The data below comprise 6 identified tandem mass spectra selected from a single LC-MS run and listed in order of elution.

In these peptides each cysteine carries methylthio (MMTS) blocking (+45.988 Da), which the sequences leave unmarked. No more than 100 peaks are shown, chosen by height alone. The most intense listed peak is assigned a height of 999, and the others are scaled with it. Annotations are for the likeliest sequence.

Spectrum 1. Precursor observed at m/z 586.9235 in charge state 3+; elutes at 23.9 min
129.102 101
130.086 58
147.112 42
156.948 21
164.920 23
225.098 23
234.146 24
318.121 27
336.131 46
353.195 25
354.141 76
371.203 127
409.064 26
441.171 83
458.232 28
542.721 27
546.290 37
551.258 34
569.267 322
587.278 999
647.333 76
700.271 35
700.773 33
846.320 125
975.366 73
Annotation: 147.112 is y1 +K; 546.290 is y5; 647.333 is y6 +T; 846.320 is b7; 975.366 is b8 +E; 700.271 is b12 2+; 129.102 is y1-H2O; 130.086 is y1-NH3; 700.773 is b12 2+ M+1
Match: DQDRESDEHTADNVK (probable, 90%)

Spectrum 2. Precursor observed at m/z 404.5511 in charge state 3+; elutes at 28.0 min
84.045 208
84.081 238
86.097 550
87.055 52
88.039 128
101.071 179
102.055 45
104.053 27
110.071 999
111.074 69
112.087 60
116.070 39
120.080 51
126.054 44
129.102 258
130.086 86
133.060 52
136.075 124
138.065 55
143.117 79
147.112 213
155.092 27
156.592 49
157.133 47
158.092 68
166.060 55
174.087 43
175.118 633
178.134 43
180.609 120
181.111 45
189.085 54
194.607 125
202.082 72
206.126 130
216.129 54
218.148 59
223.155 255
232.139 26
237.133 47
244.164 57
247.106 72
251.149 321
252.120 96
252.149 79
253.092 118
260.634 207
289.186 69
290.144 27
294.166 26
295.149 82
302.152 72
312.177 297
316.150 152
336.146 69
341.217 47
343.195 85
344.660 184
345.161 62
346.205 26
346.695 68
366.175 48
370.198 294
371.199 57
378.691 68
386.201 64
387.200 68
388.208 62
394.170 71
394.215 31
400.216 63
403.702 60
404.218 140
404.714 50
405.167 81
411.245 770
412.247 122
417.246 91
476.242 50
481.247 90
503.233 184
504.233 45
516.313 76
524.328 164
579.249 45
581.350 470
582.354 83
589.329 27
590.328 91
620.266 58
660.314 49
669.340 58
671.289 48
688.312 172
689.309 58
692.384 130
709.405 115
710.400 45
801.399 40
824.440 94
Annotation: 175.118 is y1 +R; 312.177 is y2 +H; 156.592 is y2 2+; 411.245 is y3 +V; 206.126 is y3 2+; 524.328 is y4 +I; 581.350 is y5 +G; 709.405 is y6 +Q; 824.440 is y7 +D; 481.247 is y8 2+ +H; 251.149 is b2 +HL; 194.607 is b3 2+ +H; 503.233 is b4 +D; 252.120 is b4 2+; 316.150 is b5 2+ +Q; 688.312 is b6 +G; 344.660 is b6 2+; 801.399 is b7 +I; 158.092 is y1-NH3; 294.166 is y2-H2O; 295.149 is y2-NH3; 394.215 is y3-NH3; 692.384 is y6-NH3; 346.695 is y6-NH3 2+; 370.198 is b3-H2O; 671.289 is b6-NH3; 336.146 is b6-NH3 2+; 223.155 is a2; 660.314 is a6; 237.133 is internal VH; 253.092 is internal HD; 366.175 is internal LHD; 84.045 is immonium Q-NH3; 86.097 is immonium L/I; 88.039 is immonium D; 101.071 is immonium Q; 110.071 is immonium H; 112.087 is immonium R-NH3; 111.074 is immonium H M+1; 345.161 is b6 2+ M+1; 371.199 is b3-H2O M+1; 412.247 is y3 M+1; 504.233 is b4 M+1; 582.354 is y5 M+1; 689.309 is b6 M+1
Match: HLHDQGIVHR (secure, 99%)

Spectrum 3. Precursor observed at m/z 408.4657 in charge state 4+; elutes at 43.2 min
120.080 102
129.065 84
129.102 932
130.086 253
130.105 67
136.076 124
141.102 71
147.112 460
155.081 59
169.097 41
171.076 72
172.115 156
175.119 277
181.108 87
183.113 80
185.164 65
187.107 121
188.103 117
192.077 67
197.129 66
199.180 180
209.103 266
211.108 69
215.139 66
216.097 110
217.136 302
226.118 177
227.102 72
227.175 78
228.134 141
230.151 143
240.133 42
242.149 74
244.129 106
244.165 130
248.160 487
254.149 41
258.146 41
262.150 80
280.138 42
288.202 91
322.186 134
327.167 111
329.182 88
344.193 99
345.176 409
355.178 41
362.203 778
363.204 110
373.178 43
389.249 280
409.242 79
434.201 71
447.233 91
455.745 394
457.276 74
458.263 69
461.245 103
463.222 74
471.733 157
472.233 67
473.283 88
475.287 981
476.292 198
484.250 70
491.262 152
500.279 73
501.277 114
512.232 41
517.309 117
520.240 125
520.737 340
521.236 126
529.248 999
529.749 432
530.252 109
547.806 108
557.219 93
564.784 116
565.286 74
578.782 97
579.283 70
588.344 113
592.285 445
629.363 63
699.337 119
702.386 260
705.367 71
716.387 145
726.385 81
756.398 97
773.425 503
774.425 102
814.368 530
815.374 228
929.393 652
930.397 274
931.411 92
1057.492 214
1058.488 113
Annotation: 147.112 is y1 +K; 248.160 is y2 +T; 362.203 is y3 +N; 475.287 is y4 +L; 244.129 is b2 +KD; 345.176 is b3 +T; 501.277 is b4 +R; 726.385 is b6 +PQ; 471.733 is b8 2+ +TD; 1057.492 is b9 +D; 529.248 is b9 2+; 578.782 is b10 2+ +V; 129.102 is y1-H2O; 130.086 is y1-NH3; 230.151 is y2-H2O; 344.193 is y3-H2O; 457.276 is y4-H2O; 458.263 is y4-NH3; 226.118 is b2-H2O; 227.102 is b2-NH3; 327.167 is b3-H2O; 484.250 is b4-NH3; 463.222 is b8-NH3 2+; 520.240 is b9-H2O 2+; 520.737 is b9-NH3 2+; 473.283 is a4; 188.103 is internal NT-CO; 216.097 is internal NT; 228.134 is internal LN; 329.182 is internal LNT; 557.219 is internal PQTDD; 130.105 is y1-H2O M+1; 363.204 is y3 M+1; 472.233 is b8 2+ M+1; 476.292 is y4 M+1; 521.236 is b9-NH3 2+ M+1; 529.749 is b9 2+ M+1; 530.252 is b9 2+ M+2; 579.283 is b10 2+ M+1; 1058.488 is b9 M+1
Match: KDTRPQTDDVLNTK (secure, 99%)

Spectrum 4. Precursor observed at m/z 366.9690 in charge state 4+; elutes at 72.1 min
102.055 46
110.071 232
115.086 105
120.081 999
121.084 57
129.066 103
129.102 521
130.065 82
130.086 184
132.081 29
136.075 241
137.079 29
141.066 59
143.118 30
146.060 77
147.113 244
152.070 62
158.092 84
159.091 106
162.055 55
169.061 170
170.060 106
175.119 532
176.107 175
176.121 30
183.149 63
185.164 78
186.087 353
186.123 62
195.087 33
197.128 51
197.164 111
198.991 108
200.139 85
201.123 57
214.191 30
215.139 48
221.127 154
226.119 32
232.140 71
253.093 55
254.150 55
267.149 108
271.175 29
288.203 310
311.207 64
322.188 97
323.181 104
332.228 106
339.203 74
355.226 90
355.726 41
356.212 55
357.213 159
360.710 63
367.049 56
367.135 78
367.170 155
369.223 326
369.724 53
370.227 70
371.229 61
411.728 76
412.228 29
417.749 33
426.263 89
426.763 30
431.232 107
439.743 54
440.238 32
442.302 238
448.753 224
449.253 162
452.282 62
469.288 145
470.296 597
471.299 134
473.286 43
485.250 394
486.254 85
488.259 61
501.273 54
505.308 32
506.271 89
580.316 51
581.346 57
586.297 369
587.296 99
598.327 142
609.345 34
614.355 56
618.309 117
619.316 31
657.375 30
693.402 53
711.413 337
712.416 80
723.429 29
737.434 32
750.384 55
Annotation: 147.113 is y1 +K; 332.228 is y3 +GK; 469.288 is y4 +H; 598.327 is y5 +E; 711.413 is y6 +L; 356.212 is y6 2+; 448.753 is y8 2+ +GQ; 357.213 is b3 +KLD; 470.296 is b4 +L; 129.102 is y1-H2O; 130.086 is y1-NH3; 580.316 is y5-H2O; 693.402 is y6-H2O; 411.728 is y7-NH3 2+; 439.743 is y8-H2O 2+; 440.238 is y8-NH3 2+; 339.203 is b3-H2O; 452.282 is b4-H2O; 214.191 is a2; 442.302 is a4; 323.181 is internal HGK; 102.055 is immonium E; 110.071 is immonium H; 412.228 is y7-NH3 2+ M+1; 449.253 is y8 2+ M+1; 471.299 is b4 M+1; 712.416 is y6 M+1
Match: KLDLVGQLEHGKK (secure, 99%)

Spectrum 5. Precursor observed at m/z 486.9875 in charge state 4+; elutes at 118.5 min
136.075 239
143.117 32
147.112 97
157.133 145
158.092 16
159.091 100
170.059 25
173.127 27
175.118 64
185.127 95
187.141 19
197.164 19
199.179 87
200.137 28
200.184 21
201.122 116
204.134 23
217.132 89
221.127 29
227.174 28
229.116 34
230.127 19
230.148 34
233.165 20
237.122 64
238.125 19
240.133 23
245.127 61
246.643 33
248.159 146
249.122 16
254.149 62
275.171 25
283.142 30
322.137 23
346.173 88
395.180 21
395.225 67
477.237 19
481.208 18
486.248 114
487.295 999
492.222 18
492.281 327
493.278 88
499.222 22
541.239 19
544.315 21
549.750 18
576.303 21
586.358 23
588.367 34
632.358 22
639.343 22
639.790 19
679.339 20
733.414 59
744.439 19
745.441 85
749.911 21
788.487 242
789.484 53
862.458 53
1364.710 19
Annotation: 147.112 is y1 +K; 248.159 is y2 +T; 395.225 is y3 +F; 492.281 is y4 +P; 246.643 is y4 2+; 639.343 is y5 +F; 395.180 is b3 +WAH; 230.148 is y2-H2O; 230.127 is a2; 346.173 is internal PFT; 136.075 is immonium Y; 159.091 is immonium W
Match: WAHEKENTFYFPFTK (probable, 90%)

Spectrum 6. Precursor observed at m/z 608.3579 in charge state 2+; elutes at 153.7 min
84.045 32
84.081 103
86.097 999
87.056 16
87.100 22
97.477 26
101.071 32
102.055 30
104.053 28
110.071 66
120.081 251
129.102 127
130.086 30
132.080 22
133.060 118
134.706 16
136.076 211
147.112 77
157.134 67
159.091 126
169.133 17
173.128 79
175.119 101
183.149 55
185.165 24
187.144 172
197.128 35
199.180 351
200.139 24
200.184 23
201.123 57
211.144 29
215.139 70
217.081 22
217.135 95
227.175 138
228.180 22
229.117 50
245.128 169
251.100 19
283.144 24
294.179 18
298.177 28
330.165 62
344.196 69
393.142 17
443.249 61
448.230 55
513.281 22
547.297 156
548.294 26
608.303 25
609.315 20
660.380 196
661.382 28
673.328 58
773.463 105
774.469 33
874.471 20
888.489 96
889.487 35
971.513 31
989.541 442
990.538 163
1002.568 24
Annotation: 175.119 is y1 +R; 448.230 is y3 +SW; 547.297 is y4 +V; 660.380 is y5 +I; 773.463 is y6 +L; 888.489 is y7 +D; 989.541 is y8 +T; 227.175 is b2 +LI; 443.249 is b4 +TD; 199.180 is a2; 187.144 is internal IT-CO; 197.128 is internal IT-H2O; 201.123 is internal DL-CO; 215.139 is internal IT; 217.081 is internal TD; 229.117 is internal DL; 330.165 is internal ITD; 86.097 is immonium L/I; 159.091 is immonium W; 87.100 is immonium L/I M+1; 200.184 is a2 M+1; 228.180 is b2 M+1; 661.382 is y5 M+1; 774.469 is y6 M+1; 889.487 is y7 M+1; 990.538 is y8 M+1
Match: LITDLIVSWR (secure, 99%)

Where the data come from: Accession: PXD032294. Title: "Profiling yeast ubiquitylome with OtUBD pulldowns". The sample was obtained from Saccharomyces cerevisiae. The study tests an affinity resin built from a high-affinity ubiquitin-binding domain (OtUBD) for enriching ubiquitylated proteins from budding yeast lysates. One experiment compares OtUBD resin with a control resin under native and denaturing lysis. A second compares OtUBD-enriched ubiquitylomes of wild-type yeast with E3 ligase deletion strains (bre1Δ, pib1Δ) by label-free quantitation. Sample conditions: material: whole cell lysate, affinity pulldown eluate; medium: YPD; time: mid-exponential phase. The peptides result from digestion with trypsin. The instrument in this experiment was Q Exactive.